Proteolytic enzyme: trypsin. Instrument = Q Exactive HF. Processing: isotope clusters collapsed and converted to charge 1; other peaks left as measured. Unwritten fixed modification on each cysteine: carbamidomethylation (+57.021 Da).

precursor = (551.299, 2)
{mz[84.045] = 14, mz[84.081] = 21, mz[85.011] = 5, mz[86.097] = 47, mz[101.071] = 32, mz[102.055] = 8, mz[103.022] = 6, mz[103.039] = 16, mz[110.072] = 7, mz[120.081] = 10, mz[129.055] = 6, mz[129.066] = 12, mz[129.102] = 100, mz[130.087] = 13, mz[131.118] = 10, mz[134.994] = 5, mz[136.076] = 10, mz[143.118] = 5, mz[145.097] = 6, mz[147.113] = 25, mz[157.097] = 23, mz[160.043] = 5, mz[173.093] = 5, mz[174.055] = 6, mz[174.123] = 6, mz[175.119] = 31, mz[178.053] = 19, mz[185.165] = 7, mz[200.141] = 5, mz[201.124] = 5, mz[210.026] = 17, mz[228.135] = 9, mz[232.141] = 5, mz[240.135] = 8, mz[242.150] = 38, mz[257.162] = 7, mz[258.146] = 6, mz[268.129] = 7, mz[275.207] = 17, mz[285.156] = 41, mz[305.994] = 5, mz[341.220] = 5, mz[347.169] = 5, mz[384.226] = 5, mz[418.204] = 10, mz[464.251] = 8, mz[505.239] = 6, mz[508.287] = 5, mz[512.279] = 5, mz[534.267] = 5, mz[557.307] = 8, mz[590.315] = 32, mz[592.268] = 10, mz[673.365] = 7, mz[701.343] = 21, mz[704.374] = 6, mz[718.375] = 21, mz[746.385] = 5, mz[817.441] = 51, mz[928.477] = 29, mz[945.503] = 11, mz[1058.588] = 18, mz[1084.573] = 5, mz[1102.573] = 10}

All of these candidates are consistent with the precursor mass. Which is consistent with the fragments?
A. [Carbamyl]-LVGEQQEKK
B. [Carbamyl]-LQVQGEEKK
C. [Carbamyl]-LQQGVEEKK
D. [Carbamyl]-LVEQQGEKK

B: [Carbamyl]-LQVQGEEKK. Compare the matched b and y ions: 4 for A, 10 for B, 6 for C and 4 for D.

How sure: strong
Labelled peaks:
84.045 → imm. E-H2O
84.081 → imm. K-NH3
86.097 → imm. L/I
101.071 → imm. Q
102.055 → imm. E
129.102 → a1
130.087 → y1-NH3
147.113 → y1
157.097 → b1
200.141 → internal-QV-CO
228.135 → internal-QV
257.162 → a2
258.146 → y4-H2O 2+
268.129 → b2-NH3
275.207 → y2
285.156 → b2
384.226 → b3
464.251 → y8-H2O 2+
512.279 → b4
590.315 → y5
701.343 → y6-NH3
718.375 → y6
817.441 → y7
928.477 → y8-NH3
945.503 → y8